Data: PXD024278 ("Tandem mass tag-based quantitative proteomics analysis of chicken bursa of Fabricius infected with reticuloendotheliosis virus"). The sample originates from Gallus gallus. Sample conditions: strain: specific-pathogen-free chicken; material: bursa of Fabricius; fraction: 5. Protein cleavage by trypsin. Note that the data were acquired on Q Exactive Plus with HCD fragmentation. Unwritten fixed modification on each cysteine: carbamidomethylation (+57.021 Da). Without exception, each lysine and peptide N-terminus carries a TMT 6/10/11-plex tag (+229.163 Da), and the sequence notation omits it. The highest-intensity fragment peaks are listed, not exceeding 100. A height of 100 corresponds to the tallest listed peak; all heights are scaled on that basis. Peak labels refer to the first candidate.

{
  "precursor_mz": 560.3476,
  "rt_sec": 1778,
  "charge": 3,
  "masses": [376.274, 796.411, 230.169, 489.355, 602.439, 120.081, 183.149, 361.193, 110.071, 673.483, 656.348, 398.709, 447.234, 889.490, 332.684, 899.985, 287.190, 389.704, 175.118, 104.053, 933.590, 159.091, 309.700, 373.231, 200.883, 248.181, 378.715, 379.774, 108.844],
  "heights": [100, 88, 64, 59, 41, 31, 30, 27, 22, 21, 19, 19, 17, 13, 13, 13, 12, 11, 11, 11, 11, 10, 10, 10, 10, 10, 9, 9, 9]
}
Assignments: 376.274: y1 +K, 489.355: y2 +L, 602.439: y3 +L, 673.483: y4 +A, 287.190: b1 +G, 796.411: b8, 230.169: whole tag
Match: GPPGGSGGPLALLK
Probability: 0.90
Molecular formula: C71[13C]8H133N17[15N]2O20
Theoretical neutral mass: 1678.0183 Da
Precursor error: +1.6 ppm
Share of listed intensity explained: 54%
Protein: Mitogen-activated protein kinase (LOC100858386, A0A8V0X3D6)
Location: 17-30
Taxon: Gallus gallus
Residues whose order the peaks leave open: P2-G8, P9-L10